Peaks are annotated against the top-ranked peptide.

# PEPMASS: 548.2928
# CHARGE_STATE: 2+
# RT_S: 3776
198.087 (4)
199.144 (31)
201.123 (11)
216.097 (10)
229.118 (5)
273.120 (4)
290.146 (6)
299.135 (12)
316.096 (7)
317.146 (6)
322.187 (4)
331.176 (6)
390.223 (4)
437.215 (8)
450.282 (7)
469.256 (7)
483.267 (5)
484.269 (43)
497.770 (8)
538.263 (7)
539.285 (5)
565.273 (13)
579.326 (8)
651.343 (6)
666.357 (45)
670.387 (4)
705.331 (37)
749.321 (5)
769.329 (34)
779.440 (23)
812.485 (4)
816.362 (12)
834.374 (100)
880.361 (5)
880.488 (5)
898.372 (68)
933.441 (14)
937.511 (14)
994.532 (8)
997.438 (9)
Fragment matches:
y3	450.28
y4	579.33
y5	666.36
y6	779.44
y6^2+	390.22
y7	880.49
y8	937.51
y8^2+	469.26
y9	994.53
y9^2+	497.77
b3	216.10
b4	317.15
b3-H2O	198.09
b4-H2O	299.14
parent-H2O^2+	539.29
Best match: TGGTLSEFRK 0.99
Modifications: none; Theoretical neutral mass: 1094.5720 Da; Precursor mass error: -0.9 ppm; Intensity explained: 27%; Bond coverage: 7 of 9; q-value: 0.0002; Protein's organism: Chlorobaculum tepidum

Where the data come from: The sample originates from Chlorobaculum tepidum TLS. Sample details: material: whole cell lysate; time: 20 hours post incubation. Peptides were produced with trypsin as the protease. Fragmentation method: HCD.